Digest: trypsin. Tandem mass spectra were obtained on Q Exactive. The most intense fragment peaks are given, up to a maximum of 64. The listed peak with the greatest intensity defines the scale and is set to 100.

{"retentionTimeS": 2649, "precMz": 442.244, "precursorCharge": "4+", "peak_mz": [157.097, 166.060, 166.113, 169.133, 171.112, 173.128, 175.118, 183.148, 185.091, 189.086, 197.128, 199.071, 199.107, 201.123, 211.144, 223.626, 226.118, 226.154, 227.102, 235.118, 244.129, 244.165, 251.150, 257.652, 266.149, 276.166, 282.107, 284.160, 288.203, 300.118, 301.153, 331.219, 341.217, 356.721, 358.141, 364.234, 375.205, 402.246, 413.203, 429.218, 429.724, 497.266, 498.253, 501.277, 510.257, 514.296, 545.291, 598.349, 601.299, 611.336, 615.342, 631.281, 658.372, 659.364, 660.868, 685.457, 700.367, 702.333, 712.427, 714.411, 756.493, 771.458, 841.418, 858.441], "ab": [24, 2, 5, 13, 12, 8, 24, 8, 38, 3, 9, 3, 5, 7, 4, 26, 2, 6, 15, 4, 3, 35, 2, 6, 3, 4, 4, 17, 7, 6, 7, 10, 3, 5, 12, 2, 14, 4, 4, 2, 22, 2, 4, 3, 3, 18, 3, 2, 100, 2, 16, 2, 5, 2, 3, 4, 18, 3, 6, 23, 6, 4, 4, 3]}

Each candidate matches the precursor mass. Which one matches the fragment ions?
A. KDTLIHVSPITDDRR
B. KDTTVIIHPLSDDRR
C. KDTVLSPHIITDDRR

KDTTVIIHPLSDDRR, option B.

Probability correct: 99%
Explained peaks: y2^2+ at 166.113 | y1 at 175.118 | y3^2+ at 223.626 | b2-H2O at 226.118 | b2-NH3 at 227.102 | b2 at 244.129 | y2 at 331.219 | int. IIH at 364.234 | int. PLSD at 413.203 | y3-NH3 at 429.218 | y7^2+ at 429.724 | y8^2+ at 498.253 | b5 at 545.291 | y10^2+ at 611.336 | y5-NH3 at 631.281 | b6 at 658.372 | b7 at 771.458 | y7-NH3 at 841.418 | y7 at 858.441